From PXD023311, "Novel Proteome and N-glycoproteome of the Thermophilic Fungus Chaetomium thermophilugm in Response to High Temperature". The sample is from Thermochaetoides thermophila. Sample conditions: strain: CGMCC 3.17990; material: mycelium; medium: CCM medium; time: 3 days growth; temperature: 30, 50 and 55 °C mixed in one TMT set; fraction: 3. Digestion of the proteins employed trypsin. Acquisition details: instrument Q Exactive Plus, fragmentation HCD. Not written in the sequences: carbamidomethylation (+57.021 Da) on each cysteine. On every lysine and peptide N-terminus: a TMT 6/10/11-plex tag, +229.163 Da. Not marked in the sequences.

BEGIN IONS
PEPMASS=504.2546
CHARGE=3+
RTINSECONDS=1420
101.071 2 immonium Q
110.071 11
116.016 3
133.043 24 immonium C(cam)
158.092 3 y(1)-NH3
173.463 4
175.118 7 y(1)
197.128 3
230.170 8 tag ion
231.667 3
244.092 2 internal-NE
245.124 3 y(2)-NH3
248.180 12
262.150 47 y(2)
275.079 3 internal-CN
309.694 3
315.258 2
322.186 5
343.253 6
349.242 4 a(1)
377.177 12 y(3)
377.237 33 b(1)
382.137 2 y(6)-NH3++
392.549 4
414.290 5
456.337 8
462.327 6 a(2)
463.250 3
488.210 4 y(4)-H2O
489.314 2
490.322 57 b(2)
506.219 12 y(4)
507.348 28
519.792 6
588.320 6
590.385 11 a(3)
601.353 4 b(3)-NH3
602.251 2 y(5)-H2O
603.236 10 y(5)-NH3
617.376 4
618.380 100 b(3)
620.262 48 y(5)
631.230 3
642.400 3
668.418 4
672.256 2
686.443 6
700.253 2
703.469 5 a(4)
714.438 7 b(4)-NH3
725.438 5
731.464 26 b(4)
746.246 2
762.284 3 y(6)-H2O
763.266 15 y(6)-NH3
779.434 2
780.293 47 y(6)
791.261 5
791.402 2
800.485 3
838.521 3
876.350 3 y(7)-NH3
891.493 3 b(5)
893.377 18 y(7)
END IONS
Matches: {"FLQLCNEDSR": "secure, 99%"}
Calculated monoisotopic mass: 1509.7449 Da; Precursor mass error: -1.9 ppm; Matched intensity: 76%; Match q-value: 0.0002; Protein match: 2-oxoglutarate dehydrogenase, mitochondrial (CTHT_0001270, G0RZ09); Location: 811-820; Neutral mass: 1509.742 Da; Residues the ladder does not order: none